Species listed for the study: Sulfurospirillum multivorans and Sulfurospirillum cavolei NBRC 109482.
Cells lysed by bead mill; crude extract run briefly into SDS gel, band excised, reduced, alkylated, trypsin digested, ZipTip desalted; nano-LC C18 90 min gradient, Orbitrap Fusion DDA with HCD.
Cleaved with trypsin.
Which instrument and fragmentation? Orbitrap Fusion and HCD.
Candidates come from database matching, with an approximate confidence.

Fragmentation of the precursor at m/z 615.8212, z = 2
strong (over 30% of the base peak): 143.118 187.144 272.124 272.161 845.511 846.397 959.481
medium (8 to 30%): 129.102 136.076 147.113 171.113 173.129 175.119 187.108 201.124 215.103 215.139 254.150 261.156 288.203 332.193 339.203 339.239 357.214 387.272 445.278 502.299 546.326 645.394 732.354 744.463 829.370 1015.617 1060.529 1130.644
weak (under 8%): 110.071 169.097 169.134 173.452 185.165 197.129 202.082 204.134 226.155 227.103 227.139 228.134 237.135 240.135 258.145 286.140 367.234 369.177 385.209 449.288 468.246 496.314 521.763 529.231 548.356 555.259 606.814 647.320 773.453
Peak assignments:
mz,ion
175.119,y1 +R
288.203,y2 +L
387.272,y3 +V
502.299,y4 +D
732.354,y6 +DD
846.397,y7 +N
959.481,y8 +L
1060.529,y9 +T
171.113,b2 +GL
272.161,b3 +T
829.370,y7-NH3
521.763,y9-H2O 2+
254.150,b3-H2O
367.234,b4-H2O
143.118,a2
606.814,parent-H2O 2+
187.144,int(LT-CO)
197.129,int(LT-H2O)
215.139,int(LT)
228.134,int(LN)
Assignment: GLTLNDDDVLR, 99%
Chemical formula: C51H87N15O20; Calculated monoisotopic mass: 1229.6252 Da; Precursor error: +2.2 ppm; Protein's organism: Sulfurospirillum multivorans; Neutral mass: 1229.628 Da; Order not shown by the fragments: G1-L2
Probably co-isolated: VDGITVVTLANK, 2+, precursor 615.36. Ions: y1 147.113, b2 215.103, y2 261.156, b3 272.124, y3 332.193, b4 385.209, y4 445.278, y5 546.326, y6 645.394, y7 744.463, y8 845.511, y10 1015.617, y11 1130.644